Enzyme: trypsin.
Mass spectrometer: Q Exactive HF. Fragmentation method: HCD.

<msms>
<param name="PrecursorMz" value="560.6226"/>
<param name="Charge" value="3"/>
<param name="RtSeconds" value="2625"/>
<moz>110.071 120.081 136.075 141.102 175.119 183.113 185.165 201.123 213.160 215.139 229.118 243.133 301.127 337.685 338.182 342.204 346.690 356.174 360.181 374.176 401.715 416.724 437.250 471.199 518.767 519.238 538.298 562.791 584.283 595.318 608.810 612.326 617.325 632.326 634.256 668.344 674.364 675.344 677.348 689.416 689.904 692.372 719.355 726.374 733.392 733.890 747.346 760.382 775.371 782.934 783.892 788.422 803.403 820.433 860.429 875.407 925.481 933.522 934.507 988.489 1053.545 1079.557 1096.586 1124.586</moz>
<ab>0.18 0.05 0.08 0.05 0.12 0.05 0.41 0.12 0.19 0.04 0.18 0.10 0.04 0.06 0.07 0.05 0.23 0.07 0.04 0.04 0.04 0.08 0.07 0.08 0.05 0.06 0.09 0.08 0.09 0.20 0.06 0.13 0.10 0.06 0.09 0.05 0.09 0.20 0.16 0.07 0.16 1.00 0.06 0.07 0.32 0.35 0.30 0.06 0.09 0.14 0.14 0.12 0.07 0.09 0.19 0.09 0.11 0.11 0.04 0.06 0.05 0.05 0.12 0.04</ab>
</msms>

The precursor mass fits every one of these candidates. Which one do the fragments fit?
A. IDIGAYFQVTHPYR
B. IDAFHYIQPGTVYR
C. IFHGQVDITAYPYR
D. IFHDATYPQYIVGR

The answer is B. b and y ions matched to peaks: 6 for A, 19 for B, 3 for C and 4 for D.

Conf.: near certain
Identified fragments:
110.071: Imm-H
120.081: Imm-F
136.075: Imm-Y
175.119: y1
201.123: a2
229.118: b2
301.127: internal HY
337.685: y6-H2O++
338.182: y2
346.690: y6++
356.174: internal AFH
374.176: b6++
401.715: y7-H2O++
437.250: y3
471.199: internal DAFH
519.238: internal AFHY
538.298: y4
584.283: b5
595.318: y5
608.810: y10-NH3++
617.325: y10++
674.364: y6-H2O
675.344: y6-NH3
692.372: y6
719.355: a6
726.374: y12++
747.346: b6
775.371: y13-NH3++
783.892: y13++
803.403: y7-NH3
820.433: y7
860.429: b7
933.522: y8
988.489: b8
1079.557: y9-NH3
1096.586: y9